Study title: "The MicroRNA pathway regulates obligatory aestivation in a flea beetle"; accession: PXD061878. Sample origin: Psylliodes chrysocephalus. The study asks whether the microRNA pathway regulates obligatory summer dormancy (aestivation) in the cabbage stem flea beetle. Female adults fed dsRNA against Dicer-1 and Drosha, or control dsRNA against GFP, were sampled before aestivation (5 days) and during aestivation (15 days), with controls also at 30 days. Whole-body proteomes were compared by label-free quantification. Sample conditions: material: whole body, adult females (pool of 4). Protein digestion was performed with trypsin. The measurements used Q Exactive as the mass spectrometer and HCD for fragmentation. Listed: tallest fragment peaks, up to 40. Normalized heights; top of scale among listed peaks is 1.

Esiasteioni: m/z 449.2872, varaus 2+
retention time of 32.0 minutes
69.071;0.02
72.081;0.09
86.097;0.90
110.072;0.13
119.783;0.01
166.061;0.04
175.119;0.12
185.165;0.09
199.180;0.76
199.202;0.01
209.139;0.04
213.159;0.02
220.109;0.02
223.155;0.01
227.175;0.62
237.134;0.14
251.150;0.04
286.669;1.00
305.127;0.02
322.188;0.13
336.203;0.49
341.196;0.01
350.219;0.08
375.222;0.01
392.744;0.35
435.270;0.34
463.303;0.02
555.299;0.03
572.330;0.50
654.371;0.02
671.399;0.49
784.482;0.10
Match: ILVHIFR
P(correct): 0.99
Other contenders: nothing close
Modifications: none | Chemical formula: C44H72N12O8 | Calculated monoisotopic mass: 896.5596 Da | Bonds covered: 6 of 6 | Observed mass: 896.560 Da | Order taken from the database: none
Matched peaks:
imm. V 72.081
imm. L/I 86.097
imm. H 110.072
y1 175.119
internal-LV-CO 185.165
a2 199.180
internal-VH-CO 209.139
internal-LV 213.159
internal-HI-CO 223.155
b2 227.175
internal-VH 237.134
internal-HI 251.150
y4++ 286.669
y2 322.188
y5++ 336.203
internal-LVH 350.219
y6++ 392.744
y3 435.270
b4 463.303
y4-NH3 555.299
y4 572.330
y5-NH3 654.371
y5 671.399
y6 784.482